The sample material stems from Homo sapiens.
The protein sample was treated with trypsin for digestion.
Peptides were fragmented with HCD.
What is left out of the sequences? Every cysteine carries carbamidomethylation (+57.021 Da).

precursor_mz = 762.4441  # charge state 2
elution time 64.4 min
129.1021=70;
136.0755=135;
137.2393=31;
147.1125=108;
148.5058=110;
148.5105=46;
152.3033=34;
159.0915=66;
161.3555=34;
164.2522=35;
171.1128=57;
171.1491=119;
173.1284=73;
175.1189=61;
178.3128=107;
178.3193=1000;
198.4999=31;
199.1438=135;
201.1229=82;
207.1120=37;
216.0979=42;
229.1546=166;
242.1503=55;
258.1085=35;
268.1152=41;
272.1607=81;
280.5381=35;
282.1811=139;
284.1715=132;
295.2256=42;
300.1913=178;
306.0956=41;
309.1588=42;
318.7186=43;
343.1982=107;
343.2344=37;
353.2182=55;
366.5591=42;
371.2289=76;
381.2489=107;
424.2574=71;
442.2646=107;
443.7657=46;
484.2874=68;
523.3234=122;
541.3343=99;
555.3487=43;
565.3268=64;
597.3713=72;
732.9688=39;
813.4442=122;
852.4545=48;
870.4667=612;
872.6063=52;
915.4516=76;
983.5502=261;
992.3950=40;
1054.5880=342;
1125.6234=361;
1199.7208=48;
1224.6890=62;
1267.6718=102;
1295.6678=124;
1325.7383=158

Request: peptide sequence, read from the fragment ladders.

The uncharged mass of the precursor at m/z 762.4441 (2+) is 1522.874 Da.

y series, reading in from the C-terminus, initial value water plus a proton (19.018):
y1 147.1125: +128.0947 = K
y2 284.1715: +137.0590 = H
y4 484.2874: +200.1159 = a gap that could be L/I + S, or T + V
y5 597.3713: +113.0839 = L/I
y7 813.4442: +216.0729 = a gap that could be D + T, or E + S
y8 870.4667: +57.0225 = G
y9 983.5502: +113.0835 = L/I
y10 1054.5880: +71.0378 = A
y11 1125.6234: +71.0354 = A
y12 1224.6890: +99.0656 = V
y13 1325.7383: +101.0493 = T
The gap from the last y ion to the whole peptide (MH+) is 198.14, which corresponds to a gap consistent with V + V

b series, read from the N-terminus, beginning at a proton (1.007):
b2 199.1438: +198.1365 = a gap consistent with V + V
b3 300.1913: +101.0475 = T
b? 541.3343: +241.1430 = a gap that could be L/I + Q

Result: <198.1365>TVAALG<216.0729>L<200.1159>HK, incomplete where a mass is shown. Each L may be isoleucine.

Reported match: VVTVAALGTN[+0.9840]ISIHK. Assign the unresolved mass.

- VV: calculated 198.137, observed 198.1365
- TN[+0.9840]: calculated 216.075, observed 216.0729
- SI: calculated 200.116, observed 200.1159
Its calculated mass is 1522.872 Da, and the precursor gives 1522.874.

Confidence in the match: fairly confident
Explained peaks:
129.1021	y1-H2O
147.1125	y1
171.1128	int VA
171.1491	a2
173.1284	int VT-CO
199.1438	b2
201.1229	int VT
242.1503	int VAA
272.1607	int TVA
282.1811	b3-H2O
284.1715	y2
300.1913	b3
343.1982	int TVAA
371.2289	int VTVA
381.2489	b4-H2O
484.2874	y4
523.3234	b6-H2O
541.3343	b6
597.3713	y5
813.4442	y7
852.4545	y8-H2O
870.4667	y8
983.5502	y9
1054.5880	y10
1125.6234	y11
1224.6890	y12
1325.7383	y13